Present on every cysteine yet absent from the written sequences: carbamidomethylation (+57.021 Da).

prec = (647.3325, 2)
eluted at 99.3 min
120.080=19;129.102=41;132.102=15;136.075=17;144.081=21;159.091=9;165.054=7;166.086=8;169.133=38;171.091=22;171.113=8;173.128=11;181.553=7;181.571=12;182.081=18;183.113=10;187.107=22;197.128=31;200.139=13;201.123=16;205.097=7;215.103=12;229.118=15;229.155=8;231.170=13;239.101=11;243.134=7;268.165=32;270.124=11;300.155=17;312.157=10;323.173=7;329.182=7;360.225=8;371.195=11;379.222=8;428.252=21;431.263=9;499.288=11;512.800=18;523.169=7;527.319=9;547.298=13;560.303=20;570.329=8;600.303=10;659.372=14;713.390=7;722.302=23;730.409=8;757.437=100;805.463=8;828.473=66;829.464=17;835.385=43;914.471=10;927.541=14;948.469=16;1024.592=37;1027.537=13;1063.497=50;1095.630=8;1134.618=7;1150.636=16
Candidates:
  AKDDYELIDVL (99%)
Theoretical neutral mass: 1292.6500 Da
Error: +0.3 ppm
Bond coverage: 6 of 10
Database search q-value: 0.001
Source protein: Superkiller complex protein 3 (SKIC3, Q6PGP7)
Protein positions: 1532-1542
Species: Homo sapiens
Fragment assignments:
y(1): 132.102
imm. Y: 136.075
b(2)-NH3: 183.113
b(2): 200.139
y(2): 231.170
b(6): 722.302
b(7): 835.385
b(8): 948.469
b(9): 1063.497

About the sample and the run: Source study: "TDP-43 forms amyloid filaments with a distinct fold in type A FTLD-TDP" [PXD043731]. The material is from Homo sapiens. For digestion, chymotrypsin was used. Note that the data were acquired on Orbitrap Eclipse with HCD fragmentation.